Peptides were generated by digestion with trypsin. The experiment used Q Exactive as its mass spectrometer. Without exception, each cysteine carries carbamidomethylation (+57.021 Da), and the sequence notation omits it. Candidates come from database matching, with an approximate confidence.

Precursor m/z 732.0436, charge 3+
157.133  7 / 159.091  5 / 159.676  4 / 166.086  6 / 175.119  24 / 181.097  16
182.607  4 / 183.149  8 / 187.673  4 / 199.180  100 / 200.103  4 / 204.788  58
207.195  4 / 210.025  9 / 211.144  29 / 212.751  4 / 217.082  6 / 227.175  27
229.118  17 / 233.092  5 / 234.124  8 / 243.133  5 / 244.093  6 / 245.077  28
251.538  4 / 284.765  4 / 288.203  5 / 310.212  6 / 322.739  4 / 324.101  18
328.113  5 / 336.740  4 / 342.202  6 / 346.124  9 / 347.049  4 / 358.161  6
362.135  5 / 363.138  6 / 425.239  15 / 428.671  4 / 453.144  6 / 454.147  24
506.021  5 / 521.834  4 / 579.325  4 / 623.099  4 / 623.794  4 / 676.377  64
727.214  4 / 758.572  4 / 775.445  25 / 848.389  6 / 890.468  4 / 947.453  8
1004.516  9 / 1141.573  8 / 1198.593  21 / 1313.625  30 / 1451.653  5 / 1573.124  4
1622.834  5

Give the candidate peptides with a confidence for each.
* ILDETPLVDGHNDVPYQIR [99%]

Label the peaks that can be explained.
a2 199.180, y5 676.377, y11 1313.625, PL internal 211.144, DE internal 245.077, b2 227.175, y6 775.445, y1 175.119, y10 1198.593, LD internal 229.118, PLVD internal 425.239, DET internal 346.124, y8 1004.516, PL-CO internal 183.149, y9 1141.573, b3 342.202, DE-CO internal 217.082, LDE internal 358.161, PLV internal 310.212, DET-H2O internal 328.113, y14 1622.834, y2 288.203, y7 890.468, y4 579.325

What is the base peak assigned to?
The peak at m/z 199.180 is the ion a2, which here means the first 2 residues (IL), charge 1+, minus CO.

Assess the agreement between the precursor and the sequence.
Against the calculated m/z of 732.0428, the error is +1.1 ppm.

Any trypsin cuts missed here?
None were missed.